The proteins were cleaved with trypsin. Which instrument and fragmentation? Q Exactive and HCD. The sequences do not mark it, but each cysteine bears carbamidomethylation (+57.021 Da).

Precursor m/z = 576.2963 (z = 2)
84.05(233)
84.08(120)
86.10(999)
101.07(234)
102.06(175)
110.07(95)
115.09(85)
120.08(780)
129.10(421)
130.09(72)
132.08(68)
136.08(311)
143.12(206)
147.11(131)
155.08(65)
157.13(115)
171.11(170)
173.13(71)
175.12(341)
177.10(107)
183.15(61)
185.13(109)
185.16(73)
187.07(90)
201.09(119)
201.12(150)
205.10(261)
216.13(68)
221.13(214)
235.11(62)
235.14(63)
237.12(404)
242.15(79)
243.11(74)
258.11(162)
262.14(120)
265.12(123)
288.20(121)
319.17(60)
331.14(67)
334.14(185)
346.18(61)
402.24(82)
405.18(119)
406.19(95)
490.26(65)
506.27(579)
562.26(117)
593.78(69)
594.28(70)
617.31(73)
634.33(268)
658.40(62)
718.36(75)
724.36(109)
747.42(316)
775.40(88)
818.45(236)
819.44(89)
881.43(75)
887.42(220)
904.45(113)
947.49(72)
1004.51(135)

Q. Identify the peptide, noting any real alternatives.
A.
1. FGEALQPSFR	confident

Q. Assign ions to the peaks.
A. 84.05 is E-H2O immonium, 86.10 is L/I immonium, 101.07 is Q immonium, 102.06 is E immonium, 120.08 is F immonium, 157.13 is internal AL-CO, 175.12 is y1, 177.10 is a2, 185.13 is internal AL, 187.07 is internal GE, 201.09 is internal EA, 205.10 is b2, 235.11 is internal SF, 242.15 is internal LQ, 258.11 is internal GEA, 334.14 is b3, 405.18 is b4, 506.27 is y4, 617.31 is y5-NH3, 634.33 is y5, 747.42 is y6, 818.45 is y7, 947.49 is y8, 1004.51 is y9

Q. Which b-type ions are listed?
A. b2, b3 and b4.

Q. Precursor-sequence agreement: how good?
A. The computed m/z is 576.2958; the error is therefore +0.8 ppm.